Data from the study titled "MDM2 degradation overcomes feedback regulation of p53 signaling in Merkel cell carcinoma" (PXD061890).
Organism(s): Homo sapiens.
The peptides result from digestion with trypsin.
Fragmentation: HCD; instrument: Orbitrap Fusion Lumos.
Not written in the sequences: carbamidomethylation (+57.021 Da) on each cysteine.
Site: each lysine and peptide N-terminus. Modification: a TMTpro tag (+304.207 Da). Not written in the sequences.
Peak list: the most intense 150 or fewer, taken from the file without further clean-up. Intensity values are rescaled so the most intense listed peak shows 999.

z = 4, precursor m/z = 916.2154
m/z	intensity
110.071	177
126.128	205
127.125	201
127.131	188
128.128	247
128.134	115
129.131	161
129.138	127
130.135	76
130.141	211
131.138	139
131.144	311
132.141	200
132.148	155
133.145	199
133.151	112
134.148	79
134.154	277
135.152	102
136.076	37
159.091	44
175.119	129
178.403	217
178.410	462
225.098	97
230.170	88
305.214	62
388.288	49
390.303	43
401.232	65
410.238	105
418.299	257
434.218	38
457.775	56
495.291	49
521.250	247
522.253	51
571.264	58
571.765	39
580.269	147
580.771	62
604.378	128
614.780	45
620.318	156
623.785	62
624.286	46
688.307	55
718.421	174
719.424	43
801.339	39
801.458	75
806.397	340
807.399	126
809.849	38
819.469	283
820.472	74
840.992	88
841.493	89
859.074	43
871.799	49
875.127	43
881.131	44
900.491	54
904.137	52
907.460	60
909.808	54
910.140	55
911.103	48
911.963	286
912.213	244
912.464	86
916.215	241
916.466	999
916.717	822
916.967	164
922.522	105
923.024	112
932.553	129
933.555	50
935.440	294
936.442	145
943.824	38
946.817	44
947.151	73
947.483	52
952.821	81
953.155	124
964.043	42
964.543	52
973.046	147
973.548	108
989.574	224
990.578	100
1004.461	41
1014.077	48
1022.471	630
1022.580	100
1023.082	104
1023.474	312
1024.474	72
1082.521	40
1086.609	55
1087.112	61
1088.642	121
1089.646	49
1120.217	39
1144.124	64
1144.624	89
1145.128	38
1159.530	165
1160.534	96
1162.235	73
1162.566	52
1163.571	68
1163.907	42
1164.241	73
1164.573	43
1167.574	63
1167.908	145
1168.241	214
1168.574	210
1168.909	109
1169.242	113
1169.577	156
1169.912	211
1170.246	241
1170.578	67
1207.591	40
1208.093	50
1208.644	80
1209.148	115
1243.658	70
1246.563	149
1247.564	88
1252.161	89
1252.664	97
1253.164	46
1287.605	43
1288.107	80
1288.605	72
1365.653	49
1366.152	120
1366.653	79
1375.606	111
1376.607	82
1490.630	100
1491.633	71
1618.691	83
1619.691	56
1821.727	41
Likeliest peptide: LWNTLGVCKYTVQDESHSEWVSCVR [99%]
Modifications: only the fixed ones
Formula: C149[13C]14H251N39[15N]4O48S2
Calculated mass: 3660.8314 Da
Precursor mass error: +0.3 ppm
Backbone bonds with an ion: 23 of 24
From protein: Small ribosomal subunit protein RACK1 (RACK1, P63244)
Protein's organism: Homo sapiens
Marked peaks: 110.07: immonium H; 126.13: tag reporter; 127.13: tag reporter; 127.13: tag reporter; 128.13: tag reporter; 128.13: tag reporter; 129.13: tag reporter; 129.14: tag reporter; 130.14: tag reporter; 130.14: tag reporter; 131.14: tag reporter; 131.14: tag reporter; 132.14: tag reporter; 132.15: tag reporter; 133.15: tag reporter; 133.15: tag reporter; 134.15: tag reporter; 134.15: tag reporter; 135.15: tag reporter; 136.08: immonium Y; 159.09: immonium W; 175.12: y1; 225.10: int SH; 305.21: tag ion; 390.30: a1; 418.30: b1; 434.22: y3; 521.25: y4; 522.25: y4 isotope; 571.26: y9-H2O++; 571.77: y9-H2O++ isotope; 580.27: y9++; 580.77: y9++ isotope; 604.38: b2; 614.78: y10-H2O++; 620.32: y5; 623.79: y10++; 624.29: y10++ isotope; 688.31: y11++; 718.42: b3; 719.42: b3 isotope; 801.34: y13-NH3++; 801.46: b4-H2O; 806.40: y6; 807.40: y6 isotope; 809.85: y13++; 819.47: b4; 820.47: b4 isotope; 840.99: b9++; 841.49: b9++ isotope; 909.81: b18+++; 910.14: b18+++ isotope; 911.96: precursor-NH3++++; 912.21: precursor-NH3++++ isotope; 912.46: precursor-NH3++++ 2nd isotope; 916.22: precursor++++; 916.47: precursor++++ isotope; 916.72: precursor++++ 2nd isotope; 916.97: precursor++++ 3rd isotope; 922.52: b10++; 923.02: b10++ isotope; 932.55: b5; 933.56: b5 isotope; 935.44: y7; 936.44: y7 isotope; 952.82: b19+++; 953.16: b19+++ isotope; 964.04: b11-H2O++; 964.54: b11-H2O++ isotope; 973.05: b11++; 973.55: b11++ isotope; 989.57: b6; 990.58: b6 isotope; 1004.46: y8-H2O; 1022.47: y8; 1022.58: b12++; 1023.08: b12++ isotope; 1023.47: y8 isotope; 1024.47: y8 2nd isotope; 1086.61: b13++; 1087.11: b13++ isotope; 1088.64: b7; 1089.65: b7 isotope; 1144.12: b14++; 1144.62: b14++ isotope; 1145.13: b14++ 2nd isotope; 1159.53: y9; 1160.53: y9 isotope; 1207.59: y17++; 1208.09: y17++ isotope; 1208.64: b15++; 1209.15: b15++ isotope; 1243.66: b16-NH3++; 1246.56: y10; 1247.56: y10 isotope; 1252.16: b16++; 1252.66: b16++ isotope; 1253.16: b16++ 2nd isotope; 1287.61: y18++; 1288.11: y18++ isotope; 1288.61: y18++ 2nd isotope; 1365.65: y20++; 1366.15: y20++ isotope; 1366.65: y20++ 2nd isotope; 1375.61: y11; 1376.61: y11 isotope; 1490.63: y12; 1491.63: y12 isotope; 1618.69: y13; 1619.69: y13 isotope